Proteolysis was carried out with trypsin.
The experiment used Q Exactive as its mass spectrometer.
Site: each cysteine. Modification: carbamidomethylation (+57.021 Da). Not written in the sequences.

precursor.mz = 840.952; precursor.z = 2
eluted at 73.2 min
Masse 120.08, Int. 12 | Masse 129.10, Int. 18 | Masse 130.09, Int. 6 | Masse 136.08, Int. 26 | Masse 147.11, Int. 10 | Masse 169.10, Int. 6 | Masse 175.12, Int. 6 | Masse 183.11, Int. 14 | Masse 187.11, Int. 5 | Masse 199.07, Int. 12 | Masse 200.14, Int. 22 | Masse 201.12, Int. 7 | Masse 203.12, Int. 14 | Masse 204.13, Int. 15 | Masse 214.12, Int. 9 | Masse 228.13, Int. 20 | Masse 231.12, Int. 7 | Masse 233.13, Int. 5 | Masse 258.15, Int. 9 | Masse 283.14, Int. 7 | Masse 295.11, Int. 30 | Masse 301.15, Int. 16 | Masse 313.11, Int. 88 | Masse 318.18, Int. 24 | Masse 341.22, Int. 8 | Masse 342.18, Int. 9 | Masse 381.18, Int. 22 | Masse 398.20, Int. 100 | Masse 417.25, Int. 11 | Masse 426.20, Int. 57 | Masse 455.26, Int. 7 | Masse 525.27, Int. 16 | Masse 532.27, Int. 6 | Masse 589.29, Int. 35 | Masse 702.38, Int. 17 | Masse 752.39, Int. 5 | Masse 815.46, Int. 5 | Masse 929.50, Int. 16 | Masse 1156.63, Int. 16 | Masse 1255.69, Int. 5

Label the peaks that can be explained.
- 147.11: y1
- 204.13: y2
- 318.18: y3
- 417.25: y4
- 532.27: y5
- 589.29: y6
- 702.38: y7
- 815.46: y8
- 929.50: y9
- 1156.63: y11
- 1255.69: y12
- 199.07: b2
- 313.11: b3
- 426.20: b4
- 525.27: b5
- 752.39: b7
- 129.10: y1-18
- 130.09: y1-17
- 187.11: y2-17
- 301.15: y3-17
- 295.11: b3-18
- 398.20: a4
- 200.14: int NI-28
- 214.12: int VN
- 228.13: int NI
- 341.22: int INL
- 342.18: int NIN
- 455.26: int NINL

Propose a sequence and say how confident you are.
[-17.0265]-QSNIVNINLLGDVNGK (confidence 99%)